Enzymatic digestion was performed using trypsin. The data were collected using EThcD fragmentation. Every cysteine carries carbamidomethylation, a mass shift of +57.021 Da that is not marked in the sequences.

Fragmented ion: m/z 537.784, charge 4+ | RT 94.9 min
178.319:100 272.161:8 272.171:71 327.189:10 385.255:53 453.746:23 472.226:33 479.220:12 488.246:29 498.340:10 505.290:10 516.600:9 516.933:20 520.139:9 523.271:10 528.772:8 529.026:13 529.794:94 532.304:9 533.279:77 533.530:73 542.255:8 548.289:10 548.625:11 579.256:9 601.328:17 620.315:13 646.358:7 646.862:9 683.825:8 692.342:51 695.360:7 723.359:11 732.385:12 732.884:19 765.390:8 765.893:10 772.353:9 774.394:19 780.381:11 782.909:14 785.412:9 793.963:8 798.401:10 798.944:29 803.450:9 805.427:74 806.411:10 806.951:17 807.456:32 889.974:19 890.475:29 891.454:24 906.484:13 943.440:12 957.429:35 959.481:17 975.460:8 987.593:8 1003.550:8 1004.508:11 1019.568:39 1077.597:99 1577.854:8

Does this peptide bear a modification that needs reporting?
No, there is none to report.

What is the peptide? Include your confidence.
TLHHPTVLFDLDGTLTDPR (confidence 99%)

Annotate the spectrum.
272.161 int. GTL, 272.171 y2, 472.226 z4, 488.246 y4, 516.600 b14^3, 532.304 c9^2, 533.279 prec-18^4, 533.530 prec-17^4, 601.328 y5, 646.358 c11^2, 646.862 c11^2 13C, 695.360 b12^2, 732.385 c13^2, 732.884 c13^2 13C, 765.390 b14-18^2, 765.893 b14-18^2 13C, 774.394 b14^2, 782.909 c14^2, 803.450 c7, 889.974 c16^2, 890.475 c16^2 13C, 959.481 z17^2

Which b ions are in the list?
b12 and b14.

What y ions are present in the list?
y2, y4 and y5.

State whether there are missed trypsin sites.
The peptide contains none.

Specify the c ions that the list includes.
c7, c9, c11, c13, c14 and c16.